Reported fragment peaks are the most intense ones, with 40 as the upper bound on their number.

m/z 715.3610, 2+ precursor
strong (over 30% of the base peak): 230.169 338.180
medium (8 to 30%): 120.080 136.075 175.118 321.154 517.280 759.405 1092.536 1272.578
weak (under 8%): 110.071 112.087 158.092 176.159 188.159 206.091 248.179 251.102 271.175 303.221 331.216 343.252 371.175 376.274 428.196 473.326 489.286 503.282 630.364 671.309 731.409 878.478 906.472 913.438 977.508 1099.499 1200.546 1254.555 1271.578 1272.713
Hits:
1) (+229.16)-TGELEFADYR | firm, 99%
PTMs: a TMT 6/10/11-plex tag on the N-terminus
Elemental formula: C61[13C]4H97N14[15N]O21
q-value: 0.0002
Protein match: procollagen-proline 4-dioxygenase (NEMVEDRAFT_v1g195205, A7T0N3)
Residues: 362-371
Precursor neutral mass: 1428.707 Da
Stretches of unproven order: G2-E3
Ion assignments: 175.118 y1+ | 338.180 y2+ | 671.309 y5+ | 913.438 y7+ | 1099.499 y9+ | 331.216 b1+ | 517.280 b3+ | 630.364 b4+ | 759.405 b5+ | 906.472 b6+ | 977.508 b7+ | 1092.536 b8+ | 158.092 y1-NH3+ | 321.154 y2-NH3+ | 303.221 a1+ | 489.286 a3+ | 731.409 a5+ | 878.478 a6+ | 112.087 R-NH3 immonium | 120.080 F immonium | 136.075 Y immonium | 230.169 cleaved tag

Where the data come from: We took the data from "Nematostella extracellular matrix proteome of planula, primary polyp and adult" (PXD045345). The sample was prepared from Nematostella vectensis. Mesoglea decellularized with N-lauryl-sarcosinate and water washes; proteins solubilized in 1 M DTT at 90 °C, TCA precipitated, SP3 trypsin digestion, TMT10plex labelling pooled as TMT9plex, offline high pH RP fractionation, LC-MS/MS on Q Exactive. Experimental condition: material: decellularized mesoglea (extracellular matrix). Cleaved with trypsin. Note that the instrument was Q Exactive.